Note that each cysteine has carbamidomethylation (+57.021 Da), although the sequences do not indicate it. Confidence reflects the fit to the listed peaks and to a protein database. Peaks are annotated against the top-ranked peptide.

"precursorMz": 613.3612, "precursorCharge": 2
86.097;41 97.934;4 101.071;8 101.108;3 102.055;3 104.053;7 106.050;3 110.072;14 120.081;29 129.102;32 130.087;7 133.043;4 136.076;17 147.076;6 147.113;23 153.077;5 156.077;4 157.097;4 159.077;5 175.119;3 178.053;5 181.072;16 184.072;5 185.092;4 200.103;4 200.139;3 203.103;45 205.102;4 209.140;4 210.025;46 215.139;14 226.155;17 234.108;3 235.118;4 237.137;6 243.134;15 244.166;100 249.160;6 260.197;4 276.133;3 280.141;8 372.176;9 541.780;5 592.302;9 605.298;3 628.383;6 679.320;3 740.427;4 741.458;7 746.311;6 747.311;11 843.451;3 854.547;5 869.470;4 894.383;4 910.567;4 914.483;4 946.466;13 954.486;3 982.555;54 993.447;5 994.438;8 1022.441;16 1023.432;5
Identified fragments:
y1	147.113
y2	244.166
y5	628.383
y6	741.458
y7	854.547
b2	243.134
b3	372.176
b8	982.555
y1-H2O	129.102
y1-NH3	130.087
y2-H2O	226.155
a2	215.139
Imm-L/I	86.097
Imm-K	101.108
Imm-E	102.055
Best candidate: IEELLIRDPK
Assignment confidence: 0.99
Mods: none; Formula: C55H96N14O17; Precursor error: +0.0 ppm; Cleavages seen: 6 of 9; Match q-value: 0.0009; Protein match: Obscurin (obscurin, I2G9D9); Protein's organism: Nematostella vectensis; Neutral mass: 1224.708 Da; Termini: one end was not made by the enzyme; Order not fixed by the main ion series: I1-E2, I6-D8

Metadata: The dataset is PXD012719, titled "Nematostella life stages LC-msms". Sample from Nematostella vectensis. Digestion: trypsin. Spectra were recorded on Q Exactive using HCD fragmentation.